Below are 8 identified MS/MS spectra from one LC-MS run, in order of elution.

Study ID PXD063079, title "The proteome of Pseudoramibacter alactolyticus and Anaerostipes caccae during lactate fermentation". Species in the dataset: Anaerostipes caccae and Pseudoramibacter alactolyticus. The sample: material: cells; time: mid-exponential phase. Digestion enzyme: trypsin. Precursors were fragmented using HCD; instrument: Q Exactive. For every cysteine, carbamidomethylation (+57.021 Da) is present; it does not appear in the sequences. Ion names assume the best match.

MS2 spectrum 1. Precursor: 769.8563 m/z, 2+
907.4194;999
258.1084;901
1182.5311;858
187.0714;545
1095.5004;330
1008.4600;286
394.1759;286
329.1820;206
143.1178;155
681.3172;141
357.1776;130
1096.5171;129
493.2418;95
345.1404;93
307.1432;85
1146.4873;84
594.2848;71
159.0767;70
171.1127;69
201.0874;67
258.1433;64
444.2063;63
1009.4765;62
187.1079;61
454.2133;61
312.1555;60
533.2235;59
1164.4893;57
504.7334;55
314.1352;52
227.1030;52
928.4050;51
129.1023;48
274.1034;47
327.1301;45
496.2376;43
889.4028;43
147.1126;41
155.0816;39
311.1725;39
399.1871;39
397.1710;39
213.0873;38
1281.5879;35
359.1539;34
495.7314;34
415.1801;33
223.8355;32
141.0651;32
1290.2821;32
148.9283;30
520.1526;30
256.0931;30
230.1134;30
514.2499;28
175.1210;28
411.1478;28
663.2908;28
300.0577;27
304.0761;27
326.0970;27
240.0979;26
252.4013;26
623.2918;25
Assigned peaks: 147.1126 y(1)+ +K, 307.1432 y(2)+ +C, 394.1759 y(3)+ +S, 493.2418 y(4)+ +V, 594.2848 y(5)+ +T, 681.3172 y(6)+ +S, 907.4194 y(8)+ +PE, 454.2133 y(8)++, 1008.4600 y(9)+ +T, 504.7334 y(9)++, 1095.5004 y(10)+ +S, 1182.5311 y(11)+ +S, 1281.5879 y(12)+ +V, 187.0714 b(2)+ +GE, 258.1084 b(3)+ +A, 357.1776 b(4)+ +V, 444.2063 b(5)+ +S, 129.1023 y(1)-H2O+, 397.1710 y(7)-NH3++, 889.4028 y(8)-H2O+, 495.7314 y(9)-H2O++, 240.0979 b(3)-H2O+, 159.0767 a(2)+, 230.1134 a(3)+, 329.1820 a(4)+, 143.1178 int. AV-CO, 171.1127 int. AV, 187.1079 int. VS, 201.0874 int. EA, 227.1030 int. PE, 258.1433 int. AVS, 314.1352 int. PES, 415.1801 int. STPE, 514.2499 int. PESTV
Matches:
* GEAVSSTPESTVSCK (prob. 99%)
Explained intensity: 82%
Protein's organism: Anaerostipes caccae

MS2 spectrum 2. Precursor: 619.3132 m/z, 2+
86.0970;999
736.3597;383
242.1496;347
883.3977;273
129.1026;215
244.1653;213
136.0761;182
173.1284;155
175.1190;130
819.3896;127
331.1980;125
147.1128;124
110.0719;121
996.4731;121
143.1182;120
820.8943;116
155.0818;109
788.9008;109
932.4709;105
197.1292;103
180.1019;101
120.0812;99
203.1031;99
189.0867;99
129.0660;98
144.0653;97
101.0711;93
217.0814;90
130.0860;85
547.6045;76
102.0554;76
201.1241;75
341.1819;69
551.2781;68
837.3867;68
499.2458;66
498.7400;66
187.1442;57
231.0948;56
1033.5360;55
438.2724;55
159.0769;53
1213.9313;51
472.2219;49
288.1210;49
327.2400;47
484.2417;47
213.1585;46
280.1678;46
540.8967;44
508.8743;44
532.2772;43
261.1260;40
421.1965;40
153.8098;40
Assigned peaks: 147.1128 y(1)+ +K, 244.1653 y(2)+ +P, 331.1980 y(3)+ +S, 551.2781 y(5)+ +GY, 736.3597 y(7)+ +GQ, 883.3977 y(8)+ +M(ox), 996.4731 y(9)+ +L, 498.7400 y(9)++, 129.0660 b(2)+ +AG, 242.1496 b(3)+ +L, 129.1026 y(1)-H2O+, 130.0860 y(1)-NH3+, 438.2724 b(5)-CH4SO+, 101.0711 a(2)+, 261.1260 int. LM(ox), 86.0970 immonium L/I, 136.0761 immonium Y, 499.2458 y(9)++ M+1
Matches:
* AGLLM(ox)GQGYSPK (prob. 90%)
Explained intensity: 55%
Protein's organism: Anaerostipes caccae

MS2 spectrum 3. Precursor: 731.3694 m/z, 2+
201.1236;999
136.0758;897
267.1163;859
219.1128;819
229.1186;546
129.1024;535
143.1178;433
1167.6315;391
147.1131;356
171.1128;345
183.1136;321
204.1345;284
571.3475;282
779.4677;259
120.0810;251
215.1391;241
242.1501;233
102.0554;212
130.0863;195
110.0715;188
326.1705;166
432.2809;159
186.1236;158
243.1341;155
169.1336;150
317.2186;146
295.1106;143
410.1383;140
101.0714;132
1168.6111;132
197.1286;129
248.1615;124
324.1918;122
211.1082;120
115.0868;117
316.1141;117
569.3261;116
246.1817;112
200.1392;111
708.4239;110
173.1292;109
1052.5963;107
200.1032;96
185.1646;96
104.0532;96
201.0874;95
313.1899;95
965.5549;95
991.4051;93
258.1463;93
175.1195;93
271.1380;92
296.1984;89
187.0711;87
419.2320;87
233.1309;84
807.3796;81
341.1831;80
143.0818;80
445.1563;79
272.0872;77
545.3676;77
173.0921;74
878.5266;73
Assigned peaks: 147.1131 y(1)+ +K, 248.1615 y(2)+ +T, 432.2809 y(4)+ +AI, 545.3676 y(5)+ +I, 708.4239 y(6)+ +Y, 779.4677 y(7)+ +A, 878.5266 y(8)+ +V, 965.5549 y(9)+ +S, 1052.5963 y(10)+ +S, 1167.6315 y(11)+ +D, 295.1106 b(2)+ +YM, 410.1383 b(3)+ +D, 129.1024 y(1)-H2O+, 130.0863 y(1)-NH3+, 267.1163 a(2)+, 258.1463 int. SVA, 419.2320 int. AYIA, 104.0532 immonium M, 136.0758 immonium Y
Matches:
* YMDSSVAYIAITK (prob. 99%)
Explained intensity: 36%
Protein's organism: Anaerostipes caccae

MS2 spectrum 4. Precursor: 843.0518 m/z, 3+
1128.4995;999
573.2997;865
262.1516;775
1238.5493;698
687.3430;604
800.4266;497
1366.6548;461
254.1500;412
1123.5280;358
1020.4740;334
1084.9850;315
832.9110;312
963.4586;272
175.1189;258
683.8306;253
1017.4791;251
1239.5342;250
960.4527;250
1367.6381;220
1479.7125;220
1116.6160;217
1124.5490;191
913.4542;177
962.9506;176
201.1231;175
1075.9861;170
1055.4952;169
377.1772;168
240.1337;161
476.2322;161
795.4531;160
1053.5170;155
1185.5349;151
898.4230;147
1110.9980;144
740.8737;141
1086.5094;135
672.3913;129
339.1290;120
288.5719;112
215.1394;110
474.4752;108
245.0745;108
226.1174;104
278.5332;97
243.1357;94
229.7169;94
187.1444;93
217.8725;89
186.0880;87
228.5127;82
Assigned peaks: 175.1189 y(1)+ +R, 262.1516 y(2)+ +S, 377.1772 y(3)+ +D, 573.2997 y(5)+ +PV, 687.3430 y(6)+ +N, 800.4266 y(7)+ +I, 960.4527 y(8)+ +C, 1123.5280 y(9)+ +Y, 1238.5493 y(10)+ +D, 1366.6548 y(11)+ +K, 683.8306 y(11)++, 1479.7125 y(12)+ +I, 832.9110 y(14)++ +GQ, 898.4230 y(15)++ +M, 962.9506 y(16)++ +E, 1020.4740 y(17)++ +D, 1084.9850 y(18)++ +E, 1128.4995 y(19)++ +S, 1075.9861 b(19)++, 254.1500 b(3)-H2O+, 186.0880 int. GQ, 187.1444 int. TL-CO, 201.1231 int. LS, 215.1394 int. TL, 963.4586 y(16)++ M+1
Matches:
* GTLSEDEMGQIKDYCINPVDSR (prob. 99%)
Explained intensity: 70%
Protein's organism: Anaerostipes caccae

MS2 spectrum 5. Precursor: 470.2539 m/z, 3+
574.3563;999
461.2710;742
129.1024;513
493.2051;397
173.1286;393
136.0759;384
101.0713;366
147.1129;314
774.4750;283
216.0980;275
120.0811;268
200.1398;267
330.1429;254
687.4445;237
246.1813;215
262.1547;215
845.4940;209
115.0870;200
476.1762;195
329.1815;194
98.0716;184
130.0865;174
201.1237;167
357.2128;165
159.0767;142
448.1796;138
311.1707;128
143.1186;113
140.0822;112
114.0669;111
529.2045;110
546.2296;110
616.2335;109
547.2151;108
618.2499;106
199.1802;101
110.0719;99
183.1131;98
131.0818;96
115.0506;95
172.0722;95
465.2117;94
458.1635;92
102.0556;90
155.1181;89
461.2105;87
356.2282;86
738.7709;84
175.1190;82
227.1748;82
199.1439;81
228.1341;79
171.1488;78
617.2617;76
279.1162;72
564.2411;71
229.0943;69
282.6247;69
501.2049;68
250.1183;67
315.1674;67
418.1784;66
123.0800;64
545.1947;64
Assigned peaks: 147.1129 y(1)+ +K, 246.1813 y(2)+ +V, 461.2710 y(4)+ +SQ, 574.3563 y(5)+ +L, 687.4445 y(6)+ +I, 774.4750 y(7)+ +S, 159.0767 b(2)+ +TG, 216.0980 b(3)+ +G, 330.1429 b(4)+ +N, 493.2051 b(5)+ +Y, 564.2411 b(6)+ +A, 129.1024 y(1)-H2O+, 130.0865 y(1)-NH3+, 356.2282 y(3)-H2O+, 357.2128 y(3)-NH3+, 476.1762 b(5)-NH3+, 546.2296 b(6)-H2O+, 547.2151 b(6)-NH3+, 618.2499 b(7)-NH3+, 131.0818 a(2)+, 465.2117 a(5)+, 115.0506 int. GG, 172.0722 int. GN, 173.1286 int. SI-CO, 183.1131 int. SI-H2O, 199.1802 int. IL-CO, 200.1398 int. QV-CO, 201.1237 int. SI, 227.1748 int. IL, 228.1341 int. QV, 229.0943 int. GGN, 311.1707 int. LSQ-H2O, 315.1674 int. SQV, 329.1815 int. LSQ, 101.0713 immonium Q, 136.0759 immonium Y
Matches:
* TGGNYAASILSQVK (prob. 99%)
Explained intensity: 72%
Protein's organism: Anaerostipes caccae

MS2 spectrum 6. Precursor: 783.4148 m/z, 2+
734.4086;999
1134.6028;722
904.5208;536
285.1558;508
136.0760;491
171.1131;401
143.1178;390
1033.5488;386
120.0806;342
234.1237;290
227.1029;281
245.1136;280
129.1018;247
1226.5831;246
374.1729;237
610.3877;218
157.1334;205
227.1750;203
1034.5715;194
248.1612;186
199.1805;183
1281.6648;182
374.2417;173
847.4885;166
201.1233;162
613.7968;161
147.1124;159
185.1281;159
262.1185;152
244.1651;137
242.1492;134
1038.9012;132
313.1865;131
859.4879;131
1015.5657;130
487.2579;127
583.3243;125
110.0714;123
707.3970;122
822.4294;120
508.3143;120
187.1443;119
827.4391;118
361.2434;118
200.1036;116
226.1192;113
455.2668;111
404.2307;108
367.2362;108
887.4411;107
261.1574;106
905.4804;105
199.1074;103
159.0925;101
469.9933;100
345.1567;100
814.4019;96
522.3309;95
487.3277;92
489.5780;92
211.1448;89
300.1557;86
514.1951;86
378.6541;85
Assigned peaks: 147.1124 y(1)+ +K, 248.1612 y(2)+ +T, 361.2434 y(3)+ +L, 508.3143 y(4)+ +F, 734.4086 y(6)+ +PE, 847.4885 y(7)+ +L, 904.5208 y(8)+ +G, 1033.5488 y(9)+ +E, 1134.6028 y(10)+ +T, 1281.6648 y(11)+ +F, 171.1131 b(2)+ +GI, 285.1558 b(3)+ +N, 129.1018 y(1)-H2O+, 814.4019 b(8)-H2O+, 143.1178 a(2)+, 199.1074 int. PE-CO, 211.1448 int. LP, 227.1029 int. PE, 234.1237 int. NF-CO, 261.1574 int. FL, 262.1185 int. NF, 300.1557 int. EGL, 374.1729 int. PEF, 487.2579 int. LPEF, 120.0806 immonium F
Matches:
* GINFTEGLPEFLTK (prob. 99%)
Explained intensity: 55%
Protein's organism: Anaerostipes caccae

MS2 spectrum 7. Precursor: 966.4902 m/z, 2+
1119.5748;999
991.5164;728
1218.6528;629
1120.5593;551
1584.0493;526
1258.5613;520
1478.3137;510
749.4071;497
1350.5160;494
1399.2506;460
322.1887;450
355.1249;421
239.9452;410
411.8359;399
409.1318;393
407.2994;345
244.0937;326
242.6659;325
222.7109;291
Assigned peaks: 322.1887 y(2)+ +FR, 991.5164 y(9)+, 1119.5748 y(10)+ +Q, 1218.6528 y(11)+ +V, 244.0937 b(2)+ +EN, 355.1249 b(3)-H2O+
Matches:
* ENELDLVQGLLEAADFR (prob. 90%)
Explained intensity: 38%
Protein's organism: Anaerostipes caccae

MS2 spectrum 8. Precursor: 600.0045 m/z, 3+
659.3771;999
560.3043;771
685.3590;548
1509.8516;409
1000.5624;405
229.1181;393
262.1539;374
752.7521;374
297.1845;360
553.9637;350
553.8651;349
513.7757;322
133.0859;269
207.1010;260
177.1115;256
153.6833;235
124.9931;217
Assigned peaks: 560.3043 y(5)+, 659.3771 y(6)+ +V, 1000.5624 y(9)+ +DLL, 685.3590 b(6)+
Matches:
* ENITNIIDLLVADLNK (prob. 90%)
Explained intensity: 40%
Protein's organism: Anaerostipes caccae